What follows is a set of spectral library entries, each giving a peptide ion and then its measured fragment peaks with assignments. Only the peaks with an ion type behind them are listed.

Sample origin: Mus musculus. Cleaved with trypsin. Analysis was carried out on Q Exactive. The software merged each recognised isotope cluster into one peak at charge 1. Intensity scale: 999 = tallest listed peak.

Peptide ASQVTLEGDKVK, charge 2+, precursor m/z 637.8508
{101.071, 999} = immonium Q
{129.102, 688} = y1-H2O
{130.086, 180} = y1-NH3
{141.066, 512} = b2-H2O
{147.113, 335} = y1
{159.075, 44} = b2
{246.180, 37} = y2
{269.123, 243} = b3-H2O
{287.133, 44} = b3
{374.278, 64} = y3
{546.322, 58} = y5
{675.360, 43} = y6
{788.451, 37} = y7
{889.489, 248} = y8
Chance of being right: 0.99